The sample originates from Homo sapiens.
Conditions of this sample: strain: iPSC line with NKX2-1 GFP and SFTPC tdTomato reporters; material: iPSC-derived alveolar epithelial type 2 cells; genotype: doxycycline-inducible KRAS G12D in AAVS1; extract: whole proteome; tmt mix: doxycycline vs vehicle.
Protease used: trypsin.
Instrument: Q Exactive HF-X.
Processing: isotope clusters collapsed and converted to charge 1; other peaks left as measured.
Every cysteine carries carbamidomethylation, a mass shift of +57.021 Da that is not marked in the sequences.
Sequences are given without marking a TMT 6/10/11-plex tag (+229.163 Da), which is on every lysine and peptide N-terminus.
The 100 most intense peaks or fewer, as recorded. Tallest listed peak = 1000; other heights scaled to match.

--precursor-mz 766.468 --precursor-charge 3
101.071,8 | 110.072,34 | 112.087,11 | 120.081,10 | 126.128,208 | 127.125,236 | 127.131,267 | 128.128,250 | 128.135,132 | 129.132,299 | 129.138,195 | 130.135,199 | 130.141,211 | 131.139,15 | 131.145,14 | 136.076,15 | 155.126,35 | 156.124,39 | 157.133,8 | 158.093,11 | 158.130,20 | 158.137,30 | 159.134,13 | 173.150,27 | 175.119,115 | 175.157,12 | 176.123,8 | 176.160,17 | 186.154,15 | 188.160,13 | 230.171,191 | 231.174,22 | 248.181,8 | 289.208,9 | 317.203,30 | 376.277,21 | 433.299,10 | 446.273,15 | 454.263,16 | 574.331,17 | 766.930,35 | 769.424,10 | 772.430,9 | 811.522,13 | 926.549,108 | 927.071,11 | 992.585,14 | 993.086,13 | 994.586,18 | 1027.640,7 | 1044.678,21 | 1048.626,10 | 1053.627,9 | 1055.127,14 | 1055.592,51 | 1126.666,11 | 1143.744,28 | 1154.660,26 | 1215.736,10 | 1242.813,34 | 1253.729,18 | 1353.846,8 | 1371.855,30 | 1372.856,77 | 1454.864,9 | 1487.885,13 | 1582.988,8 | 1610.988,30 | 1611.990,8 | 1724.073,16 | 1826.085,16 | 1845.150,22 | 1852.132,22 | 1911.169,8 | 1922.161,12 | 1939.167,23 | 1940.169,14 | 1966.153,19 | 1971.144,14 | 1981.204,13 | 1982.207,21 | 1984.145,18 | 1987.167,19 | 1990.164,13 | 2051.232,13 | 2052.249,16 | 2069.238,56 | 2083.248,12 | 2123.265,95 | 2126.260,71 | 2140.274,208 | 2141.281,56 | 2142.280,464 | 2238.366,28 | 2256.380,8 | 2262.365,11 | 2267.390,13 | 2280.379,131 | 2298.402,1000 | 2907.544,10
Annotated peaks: 175.119 (y1), 446.273 (y4), 574.331 (y5), 1044.678 (y7), 1143.744 (y8), 1242.813 (y9), 1371.855 (y10), 1981.204 (y13), 317.203 (b1), 454.263 (b2), 811.522 (b3), 926.549 (b4), 1055.592 (b5), 1154.660 (b6), 1253.729 (b7), 1610.988 (b8), 1724.073 (b9), 1852.132 (b10), 1939.167 (b11), 158.093 (y1-NH3), 1353.846 (y10-H2O), 1053.627 (b13-NH3^2), 289.208 (a1), 1126.666 (a6), 1582.988 (a8), 1911.169 (a11), 101.071 (immonium Q), 110.072 (immonium H), 112.087 (immonium R-NH3), 230.171 (cleaved tag), 126.128 (reporter ion), 127.125 (reporter ion), 127.131 (reporter ion), 128.128 (reporter ion), 128.135 (reporter ion), 129.132 (reporter ion), 129.138 (reporter ion), 130.135 (reporter ion), 130.141 (reporter ion), 131.139 (reporter ion), 131.145 (reporter ion), 176.123 (y1 13C), 231.174 (cleaved tag 13C), 1611.990 (b8 13C), 1940.169 (b11 13C), 1982.207 (y13 13C)
First choice: SHKDEVVKIQSLAR (99%)
Formula: C93[13C]12H180N25[15N]3O28 | Calculated monoisotopic mass: 2296.3835 Da | Backbone bonds with an ion: 12 of 13 | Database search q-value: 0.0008 | Measured neutral mass: 2296.382 Da | Order taken from the database: L12-A13